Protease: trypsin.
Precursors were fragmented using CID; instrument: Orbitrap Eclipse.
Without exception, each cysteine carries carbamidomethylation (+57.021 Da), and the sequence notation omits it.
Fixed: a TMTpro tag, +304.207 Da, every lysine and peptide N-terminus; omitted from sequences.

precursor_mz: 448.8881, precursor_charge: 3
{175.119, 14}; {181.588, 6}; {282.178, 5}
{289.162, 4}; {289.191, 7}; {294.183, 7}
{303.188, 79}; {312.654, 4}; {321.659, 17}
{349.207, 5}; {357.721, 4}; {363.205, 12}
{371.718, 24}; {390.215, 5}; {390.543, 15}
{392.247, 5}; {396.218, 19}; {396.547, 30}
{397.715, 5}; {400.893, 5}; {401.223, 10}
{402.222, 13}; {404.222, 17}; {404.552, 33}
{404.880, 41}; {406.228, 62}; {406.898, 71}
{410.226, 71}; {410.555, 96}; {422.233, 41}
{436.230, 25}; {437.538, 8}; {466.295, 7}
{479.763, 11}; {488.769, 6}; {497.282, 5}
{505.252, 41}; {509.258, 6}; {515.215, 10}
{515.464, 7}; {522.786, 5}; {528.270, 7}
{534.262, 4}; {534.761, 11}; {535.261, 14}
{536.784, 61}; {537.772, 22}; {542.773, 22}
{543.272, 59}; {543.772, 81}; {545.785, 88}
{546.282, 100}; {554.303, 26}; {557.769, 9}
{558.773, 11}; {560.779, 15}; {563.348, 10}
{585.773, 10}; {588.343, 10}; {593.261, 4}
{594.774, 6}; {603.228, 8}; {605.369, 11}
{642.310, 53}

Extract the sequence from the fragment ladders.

The precursor appears at m/z 448.8881 with charge 3+; its neutral mass is 1343.642 Da.

y ladder (C-terminus first), start = water + proton (19.018):
y1 175.119: +156.101 = R
y2 289.162: +114.043 = N
y3 436.230: +147.068 = F
y4 603.228: +166.998 = S(+79.97)
Subtract the last y ion from the whole peptide (MH+): 741.42 = an unassigned stretch

Starting from a proton (1.007), the b series reads from the N-terminus:
b1 392.247: +391.240 = S with the terminal +304.21
b3 605.369: +213.122 = perhaps G + R, or N + V (order unknown)

Given the precursor mass, the b ion at 605.369 and the y ion at 603.228 break bonds that are 137.06 apart: H

Result: S[gap 213.122]HS[Phospho]FNR, incomplete where a mass is shown.

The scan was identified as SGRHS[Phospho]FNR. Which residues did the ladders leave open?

Gap 213.122 -> GR (213.123)
The peptide's calculated mass is 1343.642 Da.

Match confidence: near certain, 99%
Interpreted peaks: 175.119 y1; 289.162 y2; 436.230 y3; 603.228 y4; 392.247 b1; 605.369 b3; 303.188 b3++; 371.718 b4++; 585.773 b7++; 505.252 y4-H3PO4; 642.310 y5-H3PO4; 321.659 y5-H3PO4++; 588.343 b3-NH3; 294.183 b3-H2O++; 363.205 b4-NH3++; 406.228 b5-H3PO4++; 479.763 b6-H3PO4++; 536.784 b7-H3PO4++